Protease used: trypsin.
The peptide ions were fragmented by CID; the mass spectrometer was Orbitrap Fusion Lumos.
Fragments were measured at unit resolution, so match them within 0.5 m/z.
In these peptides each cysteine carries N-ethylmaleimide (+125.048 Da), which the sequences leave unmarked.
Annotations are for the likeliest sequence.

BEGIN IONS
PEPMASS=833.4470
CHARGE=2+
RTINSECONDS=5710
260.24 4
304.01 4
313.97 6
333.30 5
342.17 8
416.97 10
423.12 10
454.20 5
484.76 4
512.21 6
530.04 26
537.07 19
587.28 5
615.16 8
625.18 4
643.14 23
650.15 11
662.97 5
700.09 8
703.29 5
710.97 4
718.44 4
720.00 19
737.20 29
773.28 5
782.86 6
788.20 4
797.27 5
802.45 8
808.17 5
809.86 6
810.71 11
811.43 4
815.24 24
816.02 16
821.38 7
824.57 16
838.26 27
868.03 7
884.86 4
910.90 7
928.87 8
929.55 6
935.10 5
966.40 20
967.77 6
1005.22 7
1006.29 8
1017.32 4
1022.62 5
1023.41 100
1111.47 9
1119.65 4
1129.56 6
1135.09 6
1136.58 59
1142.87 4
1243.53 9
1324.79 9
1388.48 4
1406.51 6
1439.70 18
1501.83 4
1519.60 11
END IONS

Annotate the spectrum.
y2 at 260.24; a3 at 313.97; b3 at 342.17; y3 at 423.12; b5 at 530.04; y4 at 537.07; a6 at 615.16; b6-18 at 625.18; b6 at 643.14; y5 at 650.15; y12^2 at 662.97; b7 at 700.09; y6 at 737.20; y7-17 at 821.38; parent-18^2 at 824.57; y7 at 838.26; y8 at 966.40; y9-17 at 1006.29; y9 at 1023.41; b11-18 at 1111.47; b11 at 1129.56; y10 at 1136.58; b12 at 1243.53; y12 at 1324.79; b13-18 at 1388.48; b13 at 1406.51; y13 at 1439.70; b14-18 at 1501.83; b14 at 1519.60

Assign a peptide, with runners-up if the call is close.
* LIDGMLGQTSLNYLK (0.99)

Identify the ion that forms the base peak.
mz=1023.41; ion=y9; description=the last 9 residues (GQTSLNYLK), charge 1+

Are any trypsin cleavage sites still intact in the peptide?
Zero missed sites.